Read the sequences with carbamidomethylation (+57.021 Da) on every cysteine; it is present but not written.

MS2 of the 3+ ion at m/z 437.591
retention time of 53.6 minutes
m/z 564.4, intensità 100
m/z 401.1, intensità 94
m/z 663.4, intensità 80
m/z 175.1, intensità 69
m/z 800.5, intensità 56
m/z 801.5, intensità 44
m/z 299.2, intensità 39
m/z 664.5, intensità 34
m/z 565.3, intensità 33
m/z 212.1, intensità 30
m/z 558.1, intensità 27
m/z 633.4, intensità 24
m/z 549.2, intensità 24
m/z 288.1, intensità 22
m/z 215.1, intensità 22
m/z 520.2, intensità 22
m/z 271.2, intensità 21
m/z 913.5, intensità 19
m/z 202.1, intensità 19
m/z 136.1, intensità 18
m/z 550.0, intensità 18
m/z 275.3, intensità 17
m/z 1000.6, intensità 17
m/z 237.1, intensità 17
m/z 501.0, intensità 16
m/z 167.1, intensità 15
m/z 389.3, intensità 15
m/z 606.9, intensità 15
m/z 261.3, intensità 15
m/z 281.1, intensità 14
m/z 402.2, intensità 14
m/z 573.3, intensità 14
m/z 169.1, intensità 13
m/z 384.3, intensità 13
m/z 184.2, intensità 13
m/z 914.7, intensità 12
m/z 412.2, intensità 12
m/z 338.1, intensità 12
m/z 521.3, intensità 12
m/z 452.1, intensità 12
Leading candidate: VPNSLHVYLLR
P(correct): 99%
Theoretical neutral mass: 1309.7507 Da; Intensity explained: 60%; Backbone bonds with an ion: 8 of 10; Source protein: Acyl-CoA thioesterase (MSMEI_3723, I7G3N4); Location: 56-66; Organism: Mycolicibacterium smegmatis
Fragment assignments:
* 136.1 = Imm-Y
* 169.1 = a(2)+
* 175.1 = y(1)+
* 271.2 = y(2)-NH3+
* 288.1 = y(2)+
* 384.3 = y(3)-NH3+
* 401.1 = y(6)++
* 501.0 = y(8)++
* 558.1 = y(9)++
* 564.4 = y(4)+
* 565.3 = y(4)+ 13C
* 663.4 = y(5)+
* 664.5 = y(5)+ 13C
* 800.5 = y(6)+
* 913.5 = y(7)+
* 914.7 = y(7)+ 13C
* 1000.6 = y(8)+

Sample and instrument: The sample was prepared from Mycolicibacterium smegmatis. Sample conditions: material: whole cells; medium: Middlebrook 7H9; time: mid-exponential phase (OD600 0.8); genotype: wild type. The peptides come from proteins digested with trypsin. The spectra were recorded on Orbitrap Fusion. Low-resolution MS/MS; allow 0.5 m/z on fragment masses.